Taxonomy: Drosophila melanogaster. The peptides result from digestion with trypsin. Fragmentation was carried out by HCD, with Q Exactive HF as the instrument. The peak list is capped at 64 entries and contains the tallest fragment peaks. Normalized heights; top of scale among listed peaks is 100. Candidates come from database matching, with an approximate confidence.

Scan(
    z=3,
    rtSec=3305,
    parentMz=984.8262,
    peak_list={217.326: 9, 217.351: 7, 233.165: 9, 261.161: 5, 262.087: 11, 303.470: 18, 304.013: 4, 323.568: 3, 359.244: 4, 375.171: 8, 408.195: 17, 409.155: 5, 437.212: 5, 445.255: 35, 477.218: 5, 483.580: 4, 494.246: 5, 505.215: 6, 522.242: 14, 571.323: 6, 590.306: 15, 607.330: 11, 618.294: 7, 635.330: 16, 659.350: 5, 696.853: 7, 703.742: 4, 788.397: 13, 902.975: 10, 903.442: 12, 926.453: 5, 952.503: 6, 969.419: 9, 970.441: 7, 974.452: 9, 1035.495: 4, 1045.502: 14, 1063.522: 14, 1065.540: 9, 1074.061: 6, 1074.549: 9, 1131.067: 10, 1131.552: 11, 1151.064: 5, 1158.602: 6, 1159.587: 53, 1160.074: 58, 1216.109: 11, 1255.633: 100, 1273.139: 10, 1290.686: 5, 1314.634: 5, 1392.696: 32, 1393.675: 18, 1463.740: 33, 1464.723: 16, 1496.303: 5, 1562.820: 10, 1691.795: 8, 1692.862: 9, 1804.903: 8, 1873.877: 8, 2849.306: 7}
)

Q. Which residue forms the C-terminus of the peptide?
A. R, that is, arginine.

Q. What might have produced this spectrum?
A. LFM[+15.9949]NIGNNEVIEVAHPIAADEVDGVNR
Chance of being right: 99%

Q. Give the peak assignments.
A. 445.255 y4, 659.350 y6, 788.397 y7, 974.452 y9, 1045.502 y10, 1158.602 y11, 1255.633 y12, 1392.696 y13, 696.853 y13²⁺, 1463.740 y14, 1562.820 y15, 1804.903 y17, 902.975 y17²⁺, 952.503 y18²⁺, 1074.061 y20²⁺, 1131.067 y21²⁺, 1159.587 y22²⁺, 1216.109 y23²⁺, 1273.139 y24²⁺, 261.161 b2, 408.195 b3, 522.242 b4, 635.330 b5, 1065.540 y20-NH3²⁺, 1151.064 y22-NH3²⁺, 505.215 b4-NH3, 571.323 b5-CH4SO, 618.294 b5-NH3, 1074.549 b20-NH3²⁺, 233.165 a2, 494.246 a4, 607.330 a5, 262.087 internal-M[+15.9949]N, 375.171 internal-M[+15.9949]NI, 409.155 internal-FM[+15.9949]N